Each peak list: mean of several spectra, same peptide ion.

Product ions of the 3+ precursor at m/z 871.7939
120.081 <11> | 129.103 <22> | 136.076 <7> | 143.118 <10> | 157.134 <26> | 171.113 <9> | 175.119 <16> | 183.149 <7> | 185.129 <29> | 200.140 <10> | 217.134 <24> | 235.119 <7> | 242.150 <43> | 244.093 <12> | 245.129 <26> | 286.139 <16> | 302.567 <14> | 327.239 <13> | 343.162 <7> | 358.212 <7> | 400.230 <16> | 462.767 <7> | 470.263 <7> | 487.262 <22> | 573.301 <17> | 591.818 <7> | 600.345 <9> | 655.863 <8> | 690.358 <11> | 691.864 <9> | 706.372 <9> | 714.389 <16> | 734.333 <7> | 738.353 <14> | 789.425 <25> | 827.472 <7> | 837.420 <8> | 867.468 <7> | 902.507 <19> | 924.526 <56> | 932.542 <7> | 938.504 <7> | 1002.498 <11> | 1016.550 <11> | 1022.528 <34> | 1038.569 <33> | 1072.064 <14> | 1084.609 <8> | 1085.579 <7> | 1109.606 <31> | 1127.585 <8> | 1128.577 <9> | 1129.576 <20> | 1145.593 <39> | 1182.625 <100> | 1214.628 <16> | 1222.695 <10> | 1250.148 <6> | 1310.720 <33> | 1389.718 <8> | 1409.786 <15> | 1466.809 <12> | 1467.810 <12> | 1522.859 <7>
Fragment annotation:
y1 +R: 175.12
y3 +PQ: 400.23
y4 +S: 487.26
y5 +L: 600.35
y6 +N: 714.39
y7 +L: 827.47
y8 +P: 924.53
y8 2+: 462.77
b2 +HP: 235.12
b4 2+ +VV: 217.13
b6 +EQ: 690.36
b7 +V: 789.43
b8 +L: 902.51
y9-NH3: 1022.53
b10-H2O: 1128.58
int PFI: 358.21
int EQVL: 470.26
imm(F): 120.08
Leading candidate: HPVVEQVLN[Deamidated]EPFIAN[Deamidated]PLNLSPQR
Probability correct: 95%
PTMs: deamidation on N9 and deamidation on N15 | Molecular formula: C118H185N31O36 | Explained intensity: 29% | Cleavages seen: 12 of 22 | Protein: DNA mismatch repair protein MutS (mutS, P23909) | Location: 585-607 | Protein's organism: Escherichia coli | Residues the ladder does not order: H1-P2, E5-Q6, N9-N15, P21-Q22

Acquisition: Organism of origin: Escherichia coli. For these spectra the fragmentation method was HCD.